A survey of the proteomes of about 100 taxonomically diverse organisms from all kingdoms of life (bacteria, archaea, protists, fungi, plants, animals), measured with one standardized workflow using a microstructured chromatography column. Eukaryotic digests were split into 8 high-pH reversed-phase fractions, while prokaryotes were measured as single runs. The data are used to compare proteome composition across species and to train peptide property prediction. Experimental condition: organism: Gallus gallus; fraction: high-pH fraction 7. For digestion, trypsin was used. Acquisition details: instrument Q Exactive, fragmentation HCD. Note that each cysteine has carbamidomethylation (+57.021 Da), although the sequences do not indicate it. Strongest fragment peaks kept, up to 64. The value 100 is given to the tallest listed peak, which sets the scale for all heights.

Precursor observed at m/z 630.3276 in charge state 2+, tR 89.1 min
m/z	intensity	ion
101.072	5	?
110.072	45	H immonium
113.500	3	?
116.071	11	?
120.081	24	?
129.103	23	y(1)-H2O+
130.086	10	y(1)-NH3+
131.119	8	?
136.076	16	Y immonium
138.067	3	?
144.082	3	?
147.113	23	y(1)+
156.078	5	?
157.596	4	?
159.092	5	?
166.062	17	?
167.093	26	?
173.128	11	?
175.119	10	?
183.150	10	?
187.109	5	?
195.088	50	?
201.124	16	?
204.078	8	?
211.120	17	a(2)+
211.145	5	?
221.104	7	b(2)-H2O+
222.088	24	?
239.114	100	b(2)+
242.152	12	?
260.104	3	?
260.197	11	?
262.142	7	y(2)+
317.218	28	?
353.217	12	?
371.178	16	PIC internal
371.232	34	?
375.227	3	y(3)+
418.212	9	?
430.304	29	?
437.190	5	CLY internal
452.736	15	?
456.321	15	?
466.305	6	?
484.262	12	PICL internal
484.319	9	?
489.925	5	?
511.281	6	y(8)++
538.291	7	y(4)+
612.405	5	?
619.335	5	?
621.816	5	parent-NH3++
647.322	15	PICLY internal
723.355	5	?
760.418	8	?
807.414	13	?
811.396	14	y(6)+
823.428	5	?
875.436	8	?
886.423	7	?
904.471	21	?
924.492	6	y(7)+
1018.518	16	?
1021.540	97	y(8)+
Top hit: THPICLYLDK, high, 99%
Chemical formula: C57H90N14O16S | Precursor mass error: +2.1 ppm | Backbone bonds with an ion: 7 of 9 | Species: Gallus gallus | Measured neutral mass: 1258.641 Da